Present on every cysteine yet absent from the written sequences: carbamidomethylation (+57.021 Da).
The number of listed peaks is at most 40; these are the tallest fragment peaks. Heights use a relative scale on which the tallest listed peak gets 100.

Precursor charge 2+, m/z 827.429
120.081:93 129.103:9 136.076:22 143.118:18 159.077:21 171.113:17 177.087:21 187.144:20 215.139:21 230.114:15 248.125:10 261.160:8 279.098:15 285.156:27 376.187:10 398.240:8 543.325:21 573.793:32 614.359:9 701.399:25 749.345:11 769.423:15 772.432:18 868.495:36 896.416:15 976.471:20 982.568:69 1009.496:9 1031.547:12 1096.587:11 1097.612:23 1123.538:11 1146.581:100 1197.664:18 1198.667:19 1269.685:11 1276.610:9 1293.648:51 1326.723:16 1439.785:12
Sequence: AVNINKEVYDFLASA (near certain, 99%)
Calculated monoisotopic mass: 1652.8410 Da
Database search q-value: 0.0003
Protein: Aconitate hydratase, mitochondrial (SMACR_03518, A0A8S9A201)
Location: 147-161
Species: Sordaria macrospora
Termini: one end was not made by the enzyme
Stretches of unproven order: A1-V2, N5-E7, S14-A15
Peak annotations: imm F (120.081) | imm Y (136.076) | a2 (143.118) | y2-H2O (159.077) | b2 (171.113) | y2 (177.087) | y3-H2O (230.114) | y3 (248.125) | int(FL) (261.160) | int(YD) (279.098) | b3 (285.156) | int(DFL) (376.187) | b4 (398.240) | b10++ (573.793) | b7 (769.423) | b8 (868.495) | b9 (1031.547) | b10 (1146.581) | b11 (1293.648)

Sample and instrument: The sample material stems from Sordaria macrospora. Conditions of this sample: strain: R19027 (wild type); genotype: wild type; genome: PRJNA391581; material: mycelium; time: 7 days; medium: BMM liquid medium; method: trypsin digestion, pH 8. Peptides were produced with trypsin as the protease.